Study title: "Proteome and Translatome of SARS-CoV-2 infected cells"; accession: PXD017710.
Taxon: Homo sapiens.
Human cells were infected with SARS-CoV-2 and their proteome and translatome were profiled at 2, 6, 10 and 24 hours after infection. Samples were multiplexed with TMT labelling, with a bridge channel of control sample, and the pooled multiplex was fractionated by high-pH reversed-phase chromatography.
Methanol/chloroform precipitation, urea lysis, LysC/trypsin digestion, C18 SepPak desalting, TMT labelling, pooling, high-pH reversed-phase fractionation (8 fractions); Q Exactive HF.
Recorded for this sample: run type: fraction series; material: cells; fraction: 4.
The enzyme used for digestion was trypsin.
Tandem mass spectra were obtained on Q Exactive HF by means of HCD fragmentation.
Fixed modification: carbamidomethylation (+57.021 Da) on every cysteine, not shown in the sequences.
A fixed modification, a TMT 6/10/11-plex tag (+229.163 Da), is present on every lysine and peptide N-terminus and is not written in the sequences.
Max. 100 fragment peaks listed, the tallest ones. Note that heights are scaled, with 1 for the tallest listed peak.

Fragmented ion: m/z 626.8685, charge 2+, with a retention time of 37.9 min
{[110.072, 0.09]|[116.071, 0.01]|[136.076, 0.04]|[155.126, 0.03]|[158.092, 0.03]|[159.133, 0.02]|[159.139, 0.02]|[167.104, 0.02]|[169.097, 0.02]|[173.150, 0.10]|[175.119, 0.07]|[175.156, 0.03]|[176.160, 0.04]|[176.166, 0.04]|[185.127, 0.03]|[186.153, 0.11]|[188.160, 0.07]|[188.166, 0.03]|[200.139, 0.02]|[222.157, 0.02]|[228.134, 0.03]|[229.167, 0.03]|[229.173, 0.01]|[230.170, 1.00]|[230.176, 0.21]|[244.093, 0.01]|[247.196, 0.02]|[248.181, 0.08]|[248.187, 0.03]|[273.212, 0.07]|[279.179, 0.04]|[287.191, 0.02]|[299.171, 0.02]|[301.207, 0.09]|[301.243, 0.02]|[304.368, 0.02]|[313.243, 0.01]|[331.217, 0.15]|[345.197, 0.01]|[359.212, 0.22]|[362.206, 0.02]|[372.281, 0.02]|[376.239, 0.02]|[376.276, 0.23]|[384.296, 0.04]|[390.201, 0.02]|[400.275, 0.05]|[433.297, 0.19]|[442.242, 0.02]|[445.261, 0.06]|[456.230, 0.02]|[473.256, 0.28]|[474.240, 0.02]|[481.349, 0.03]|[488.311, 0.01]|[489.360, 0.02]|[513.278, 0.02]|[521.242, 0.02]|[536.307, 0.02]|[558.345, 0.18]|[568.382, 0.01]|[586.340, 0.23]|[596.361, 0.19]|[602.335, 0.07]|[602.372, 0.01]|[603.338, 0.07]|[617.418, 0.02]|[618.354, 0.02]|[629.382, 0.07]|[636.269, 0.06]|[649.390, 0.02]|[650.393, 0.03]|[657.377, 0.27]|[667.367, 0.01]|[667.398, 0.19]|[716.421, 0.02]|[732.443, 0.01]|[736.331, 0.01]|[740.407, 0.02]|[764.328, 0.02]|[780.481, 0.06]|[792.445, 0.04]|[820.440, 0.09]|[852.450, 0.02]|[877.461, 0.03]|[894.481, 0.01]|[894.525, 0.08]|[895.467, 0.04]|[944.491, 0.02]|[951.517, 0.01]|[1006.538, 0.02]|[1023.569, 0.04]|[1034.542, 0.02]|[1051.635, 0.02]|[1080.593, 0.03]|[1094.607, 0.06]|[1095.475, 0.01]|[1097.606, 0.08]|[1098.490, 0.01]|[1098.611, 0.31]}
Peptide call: ENLAYGK
Match confidence: high, 99%
Precursor mass error: -0.3 ppm
Matched intensity: 56%
Bond coverage: 6 of 6
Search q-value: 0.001
From protein: Fanconi anemia group I protein (FANCI, Q9NVI1)
Protein positions: 142-148
Species: Homo sapiens
Order taken from the database: none
Fragment assignments: 136.076: Imm-Y, 230.170: tag ion, 299.171: NLA internal, 331.217: a1, 359.212: b1, 376.276: y1, 433.297: y2, 445.261: a2, 456.230: b2-NH3, 473.256: b2, 558.345: a3, 586.340: b3, 596.361: y3, 618.354: prec-NH3++, 629.382: a4, 649.390: y4-H2O, 657.377: b4, 667.398: y4, 780.481: y5, 792.445: a5, 820.440: b5, 877.461: b6, 894.525: y6